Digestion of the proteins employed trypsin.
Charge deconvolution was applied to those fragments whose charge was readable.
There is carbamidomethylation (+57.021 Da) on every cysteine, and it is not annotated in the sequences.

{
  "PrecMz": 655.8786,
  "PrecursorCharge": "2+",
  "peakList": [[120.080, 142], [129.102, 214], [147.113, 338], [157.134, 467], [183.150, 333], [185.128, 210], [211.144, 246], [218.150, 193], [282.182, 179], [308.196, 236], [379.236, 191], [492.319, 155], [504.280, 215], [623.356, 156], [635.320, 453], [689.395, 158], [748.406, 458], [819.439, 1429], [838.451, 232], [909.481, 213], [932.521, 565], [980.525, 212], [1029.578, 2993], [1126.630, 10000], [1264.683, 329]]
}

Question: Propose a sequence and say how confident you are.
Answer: ALPPIALMSQAAK
Probability correct: 99%
Competing matches: n/a

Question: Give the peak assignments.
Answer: 1126.630 -> y11+, 1029.578 -> y10+, 819.439 -> y8+, 932.521 -> y9+, 157.134 -> a2+, 748.406 -> y7+, 635.320 -> y6+, 147.113 -> y1+, 183.150 -> int LP-CO, 211.144 -> int LP, 308.196 -> int LPP, 504.280 -> y5+, 129.102 -> y1-H2O+, 185.128 -> b2+, 218.150 -> y2+, 379.236 -> b4+, 282.182 -> b3+, 623.356 -> int PPIALM, 492.319 -> b5+

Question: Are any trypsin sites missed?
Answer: There are none.

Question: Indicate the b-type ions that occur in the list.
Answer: b2, b3, b4 and b5.

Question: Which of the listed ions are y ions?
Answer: y1, y2, y5, y6, y7, y8, y9, y10 and y11.

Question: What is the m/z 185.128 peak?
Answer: m/z 185.128 = b2+; the first 2 residues (AL), charge 1+.